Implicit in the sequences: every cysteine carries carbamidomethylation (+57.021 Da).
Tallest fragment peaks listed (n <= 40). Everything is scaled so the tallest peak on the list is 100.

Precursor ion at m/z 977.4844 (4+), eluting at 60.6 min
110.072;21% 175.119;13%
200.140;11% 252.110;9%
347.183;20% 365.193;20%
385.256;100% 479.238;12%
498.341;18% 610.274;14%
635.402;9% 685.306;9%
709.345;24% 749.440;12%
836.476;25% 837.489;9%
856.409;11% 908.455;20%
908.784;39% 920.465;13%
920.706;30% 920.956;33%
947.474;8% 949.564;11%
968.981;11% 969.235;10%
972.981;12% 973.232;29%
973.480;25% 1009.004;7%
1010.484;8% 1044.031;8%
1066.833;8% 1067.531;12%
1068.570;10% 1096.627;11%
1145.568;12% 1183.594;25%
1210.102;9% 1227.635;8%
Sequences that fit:
- NLHNMVFIVDPAHETTAELMNTAEMFLSNHIPLR picked at isotope +1 - possible
- NLHNMVFIVDPAHETTAELMN[+0.9840]TAEMFLSNHIPLR - unlikely
A deamidated peptide is hard to tell from a heavier isotope of the unmodified one.
Protein match: UDP-glucose:glycoprotein glucosyltransferase 1 (UGGT1, Q9NYU2)
Residues: 495-528
Precursor neutral mass: 3905.908 Da (M+1 peak)
Fragment assignments under the best match: Imm-H at 110.072 | y1 at 175.119 | a2 at 200.140 | internal-HN at 252.110 | b3-H2O at 347.183 | b3 at 365.193 | y3 at 385.256 | b4 at 479.238 | y4 at 498.341 | b5 at 610.274 | y5 at 635.402 | b6 at 709.345 | y6 at 749.440 | y7 at 836.476 | b7 at 856.409 | y24^3+ at 908.455 | y24^3+ isotope at 908.784 | y8 at 949.564 | precursor-NH3^4+ at 972.981 | precursor-NH3^4+ isotope at 973.232 | precursor-NH3^4+ 2nd isotope at 973.480 | b18^2+ at 1010.484 | y18^2+ at 1044.031 | b9 at 1068.570 | y9 at 1096.627 | b10 at 1183.594

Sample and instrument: The sample was prepared from Homo sapiens. Proteins were proteolysed with trypsin. Frag. method: HCD.